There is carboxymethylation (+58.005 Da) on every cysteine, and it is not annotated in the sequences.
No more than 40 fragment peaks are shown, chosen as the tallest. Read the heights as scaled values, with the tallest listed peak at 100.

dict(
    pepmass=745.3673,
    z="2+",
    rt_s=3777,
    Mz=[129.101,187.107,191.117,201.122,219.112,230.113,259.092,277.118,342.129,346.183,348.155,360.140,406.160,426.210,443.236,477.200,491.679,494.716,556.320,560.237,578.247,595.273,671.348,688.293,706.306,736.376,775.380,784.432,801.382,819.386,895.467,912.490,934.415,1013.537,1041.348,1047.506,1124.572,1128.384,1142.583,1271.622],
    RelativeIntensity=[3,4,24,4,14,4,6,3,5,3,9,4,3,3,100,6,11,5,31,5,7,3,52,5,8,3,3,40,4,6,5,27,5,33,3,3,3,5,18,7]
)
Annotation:
- y4+, 346.18
- y5+, 443.24
- y6+, 556.32
- y7+, 671.35
- y8+, 784.43
- y9+, 912.49
- y10+, 1013.54
- y11+, 1142.58
- y12+, 1271.62
- b2+, 219.11
- b3+, 348.16
- b4+, 477.20
- b5+, 578.25
- b6+, 706.31
- b7+, 819.39
- b8+, 934.42
- b9+, 1047.51
- y5-NH3+, 426.21
- y9-NH3+, 895.47
- y11-H2O+, 1124.57
- b5-H2O+, 560.24
- b6-H2O+, 688.29
- b7-H2O+, 801.38
- a2+, 191.12
- int. TQ, 230.11
- int. EE, 259.09
- int. FE, 277.12
- int. EET-H2O, 342.13
- int. EET, 360.14
- int. FEE, 406.16
Shortlist: {"AFEETQIDIPGGGR": "99%"}
Molecular formula: C64H100N18O23 | Precursor mass error: -0.6 ppm | Share of listed intensity explained: 91% | Bond coverage: 9 of 13 | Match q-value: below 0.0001

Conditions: Organism of origin: Sus scrofa. The sample: material: vocal fold; treatment: native (not decellularized). Cleaved with trypsin. Spectra from Orbitrap Fusion.